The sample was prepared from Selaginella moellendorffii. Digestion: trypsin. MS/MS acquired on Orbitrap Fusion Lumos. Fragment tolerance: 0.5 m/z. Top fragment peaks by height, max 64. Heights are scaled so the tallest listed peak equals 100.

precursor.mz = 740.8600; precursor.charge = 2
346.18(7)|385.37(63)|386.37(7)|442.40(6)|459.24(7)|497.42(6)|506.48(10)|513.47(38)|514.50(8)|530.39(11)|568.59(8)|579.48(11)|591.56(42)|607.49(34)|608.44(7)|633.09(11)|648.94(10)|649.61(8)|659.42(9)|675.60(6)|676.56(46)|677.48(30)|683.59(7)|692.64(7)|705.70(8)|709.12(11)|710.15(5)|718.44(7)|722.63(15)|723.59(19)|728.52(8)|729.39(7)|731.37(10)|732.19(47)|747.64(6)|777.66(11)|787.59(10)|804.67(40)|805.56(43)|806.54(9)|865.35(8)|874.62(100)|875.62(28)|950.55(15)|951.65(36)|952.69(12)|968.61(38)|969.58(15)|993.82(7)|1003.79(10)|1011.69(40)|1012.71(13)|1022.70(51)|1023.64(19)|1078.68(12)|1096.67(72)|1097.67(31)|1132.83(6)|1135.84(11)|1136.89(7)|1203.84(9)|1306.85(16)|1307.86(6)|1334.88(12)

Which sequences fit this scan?
1. DTEIAM(ox)GAYQPLR - almost certain, 99%

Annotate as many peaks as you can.
1096.67 is b(10) | 385.37 is y(3) | 1022.70 is y(9) | 732.19 is p-18^2+ | 676.56 is y(5) | 805.56 is b(8) | 804.67 is y(7) | 513.47 is y(4) | 968.61 is b(9) | 951.65 is y(8) | 1097.67 is b(10) iso1 | 1023.64 is y(9) iso1 | 1306.85 is b(12) | 969.58 is b(9) iso1 | 950.55 is b(9)-18 | 952.69 is y(8) iso1 | 1078.68 is b(10)-18 | 530.39 is b(5) | 633.09 is y(11)^2+ | 1135.84 is y(10) | 787.59 is y(7)-17 or b(8)-18 | 659.42 is b(6)-18 | 806.54 is b(8) iso1 | 568.59 is y(10)^2+ | 514.50 is y(4) iso1 | 683.59 is y(12)^2+ | 346.18 is b(3) | 386.37 is y(3) iso1 | 1136.89 is y(10) iso1 | 442.40 is b(4)-17 | 1307.86 is b(12) iso1 | 747.64 is y(6)

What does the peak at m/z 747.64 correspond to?
m/z: 747.64 | Ion: y(6) | Description: the last 6 residues (AYQPLR), charge 1+

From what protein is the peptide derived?
Phospholipase D (SELMODRAFT_267774, D8RUM2), residues 687 to 699 (shared; other genes: 1).

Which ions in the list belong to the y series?
y3, y4, y5, y6, y7, y8, y9, y10, y11 and y12.